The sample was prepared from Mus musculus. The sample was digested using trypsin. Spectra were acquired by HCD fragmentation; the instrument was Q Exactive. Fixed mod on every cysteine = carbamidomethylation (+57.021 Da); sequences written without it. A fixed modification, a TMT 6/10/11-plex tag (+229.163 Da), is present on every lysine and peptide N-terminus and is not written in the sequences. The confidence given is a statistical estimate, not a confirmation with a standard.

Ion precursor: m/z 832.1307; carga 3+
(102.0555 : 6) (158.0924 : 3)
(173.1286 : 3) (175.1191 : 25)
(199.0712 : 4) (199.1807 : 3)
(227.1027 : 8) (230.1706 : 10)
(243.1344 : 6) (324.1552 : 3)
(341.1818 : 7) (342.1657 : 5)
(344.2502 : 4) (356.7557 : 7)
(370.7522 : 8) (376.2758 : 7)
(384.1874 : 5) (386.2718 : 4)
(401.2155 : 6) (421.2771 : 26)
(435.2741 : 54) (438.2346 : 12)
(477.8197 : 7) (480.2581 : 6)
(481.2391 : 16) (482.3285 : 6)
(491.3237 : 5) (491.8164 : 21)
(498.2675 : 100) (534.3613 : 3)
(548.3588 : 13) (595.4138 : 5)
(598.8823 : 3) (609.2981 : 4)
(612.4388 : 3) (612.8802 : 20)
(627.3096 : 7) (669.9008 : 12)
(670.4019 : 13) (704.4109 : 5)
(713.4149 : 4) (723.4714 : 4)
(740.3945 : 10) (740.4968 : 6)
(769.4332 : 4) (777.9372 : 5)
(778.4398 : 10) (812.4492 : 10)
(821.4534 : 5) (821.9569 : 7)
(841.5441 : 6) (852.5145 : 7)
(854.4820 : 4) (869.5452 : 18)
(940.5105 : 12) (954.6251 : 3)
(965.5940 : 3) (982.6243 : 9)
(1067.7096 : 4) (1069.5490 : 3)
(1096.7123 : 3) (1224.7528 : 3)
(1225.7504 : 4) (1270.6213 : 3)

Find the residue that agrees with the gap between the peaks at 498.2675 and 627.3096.
Measured gap 129.0421 versus residue mass 129.0426: a match to glutamate (E).

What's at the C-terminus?
Arginine, R.

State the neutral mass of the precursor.
(m/z − 1.00728) × 3 = 2493.370 Da.

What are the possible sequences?
RLLQEILENSESLLEPPER
Certainty: very high, 99%

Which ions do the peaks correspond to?
498.2675 y4, 435.2741 b5^2, 175.1191 y1, 491.8164 b6^2, 612.8802 b8^2, 869.5452 b5, 481.2391 y4-17, 670.4019 b9^2 iso1, 548.3588 b7^2, 940.5105 y8, 669.9008 b9^2, 812.4492 b12-18^2, 740.3945 y6, 230.1706 intact tag, 778.4398 b11^2 iso1, 982.6243 b6, 227.1027 int(EP), 370.7522 b4^2, 627.3096 y5, 852.5145 b5-17, 821.9569 b12^2 iso1, 740.4968 b4, 480.2581 y4-18, 401.2155 y3, 243.1344 int(EI), 102.0555 E immonium, 841.5441 a5, 482.3285 b2-17, 821.4534 b12^2, 384.1874 y3-17, 595.4138 b3-17, 777.9372 b11^2, 704.4109 b10-18^2, 609.2981 y5-18, 723.4714 b4-17, 713.4149 b10^2, 386.2718 b1, 1225.7504 b8 iso1, 612.4388 b3, 965.5940 b6-17, 1224.7528 b8, 954.6251 a6, 324.1552 int(EPP), 158.0924 y1-17, 1069.5490 y9, 1270.6213 y11

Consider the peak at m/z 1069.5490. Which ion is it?
That's y9 at m/z 1069.5490, in other words the last 9 residues (ESLLEPPER), charge 1+.

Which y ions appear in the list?
y1, y3, y4, y5, y6, y8, y9 and y11.

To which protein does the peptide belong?
Junctophilin-2 (Jph2, Q9ET78), residues 431 to 449.

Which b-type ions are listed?
b1, b3, b4, b5, b6, b7, b8, b9, b10, b11 and b12.